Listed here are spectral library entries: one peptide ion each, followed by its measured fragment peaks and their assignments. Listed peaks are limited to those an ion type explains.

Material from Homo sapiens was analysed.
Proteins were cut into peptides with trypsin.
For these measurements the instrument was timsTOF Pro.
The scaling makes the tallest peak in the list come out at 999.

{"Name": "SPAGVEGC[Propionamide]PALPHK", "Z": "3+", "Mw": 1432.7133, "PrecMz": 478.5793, "Mz": [235.120,256.131,284.172,313.151,325.187,331.707,348.203,361.119,381.227,384.227,412.222,494.310,516.295,523.249,541.265,565.347,580.278,598.282,662.400,744.335,772.333,893.465], "height": [189,98,209,141,64,131,73,52,795,141,241,279,69,76,168,240,136,230,999,55,121,183], "label": ["int PH","b_3","y_2","b_4","int PAGV","y_6²⁺","int LPH","int EGC[Propionamide]","y_3","a_5","b_5","y_4","int PALPH","b_6-H2O","b_6","y_5","b_7-H2O","b_7","y_6","a_8","b_8","y_8"]}
Certainty: 0.95

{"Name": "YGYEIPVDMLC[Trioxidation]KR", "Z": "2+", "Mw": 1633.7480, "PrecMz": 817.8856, "Mz": [303.215,350.137,384.156,406.198,454.215,463.220,485.204,505.246,513.198,598.289,626.286,698.338,707.836,813.356,822.408,912.423,1009.478,1122.562,1123.559], "height": [165,110,179,65,169,51,174,72,632,314,218,188,100,162,62,54,999,95,116], "label": ["y_2","int GYE","b_3","int YEI","y_3","int GYEI","a_4","y_8²⁺","b_4","a_5","b_5","y_5","y_11²⁺","y_6","b_7","y_7","y_8","y_9","y_9 isotope"]}
Certainty: 0.85

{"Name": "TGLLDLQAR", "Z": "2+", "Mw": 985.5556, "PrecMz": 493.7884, "Mz": [246.157,272.164,357.183,374.217,428.218,470.269,484.784,487.300,500.278,584.316,585.303,602.328,697.402,698.384,715.410,828.493,885.516], "height": [42,36,65,116,28,35,21,526,37,20,46,999,18,31,965,175,205], "label": ["y_2","b_3","y_3-NH3","y_3","int DLQA","y_4-NH3","precursor-H2O²⁺","y_4","b_5","y_5-H2O","y_5-NH3","y_5","y_6-H2O","y_6-NH3","y_6","y_7","y_8"]}
Certainty: 0.99

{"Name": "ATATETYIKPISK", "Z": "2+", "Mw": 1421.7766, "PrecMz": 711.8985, "Mz": [226.120,302.133,327.167,345.181,403.183,444.284,456.211,507.242,554.362,557.260,572.379,575.265,590.338,616.847,625.851,676.372,685.459,702.893,720.318,738.330,830.513,833.409,848.522,851.415,949.567,1078.613,1179.662,1180.670,1189.644,1250.693,1251.695], "height": [77,57,115,115,115,999,123,68,44,58,412,65,303,167,87,50,383,149,101,118,44,61,387,85,495,338,78,85,43,93,97], "label": ["b_3-H2O","int ATE","b_4-H2O","b_4","int TATE","y_4","b_5-H2O","int ETYI","y_5-H2O","b_6-H2O","y_5","b_6","y_10²⁺","y_11-H2O²⁺","y_11²⁺","y_12²⁺","y_6","precursor-H2O²⁺","b_7-H2O","b_7","y_7-H2O","b_8-H2O","y_7","b_8","y_8","y_9","y_10","y_10 isotope","b_11","y_11","y_11 isotope"]}
Certainty: 0.99